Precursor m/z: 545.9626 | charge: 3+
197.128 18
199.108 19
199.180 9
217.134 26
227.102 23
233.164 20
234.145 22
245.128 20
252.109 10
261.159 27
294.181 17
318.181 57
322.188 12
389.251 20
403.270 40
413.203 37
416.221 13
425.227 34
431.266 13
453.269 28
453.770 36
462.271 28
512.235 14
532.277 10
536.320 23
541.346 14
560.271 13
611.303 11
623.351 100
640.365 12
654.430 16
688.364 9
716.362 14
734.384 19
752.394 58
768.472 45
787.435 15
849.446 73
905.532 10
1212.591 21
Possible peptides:
* VKPVTDFPESFLTR [firm]
Mods: none
Molecular formula: C76H118N18O22
Monoisotopic mass: 1634.8668 Da
Error: -0.5 ppm
Explained intensity: 43%
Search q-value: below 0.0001
Source protein: Ribosome maturation factor RimM (rimM, Q8KD89)
Location: 21-34
Taxon: Chlorobaculum tepidum
Residues whose order the peaks leave open: V1-V4, T5-D6, L12-R14
Ions assigned: 389.251 y3 | 536.320 y4 | 623.351 y5 | 752.394 y6 | 849.446 y7 | 425.227 y7^2 | 1212.591 y10 | 640.365 b6 | 787.435 b7 | 734.384 y6-H2O | 416.221 y7-H2O^2 | 413.203 internal-PVTD | 560.271 internal-PVTDF

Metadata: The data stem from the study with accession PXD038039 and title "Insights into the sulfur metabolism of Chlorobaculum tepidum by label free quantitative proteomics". The sample material stems from Chlorobaculum tepidum TLS. Sample details: material: whole cell lysate; time: 40 hours post incubation. The protein sample was treated with trypsin for digestion. How were the ions fragmented? By HCD.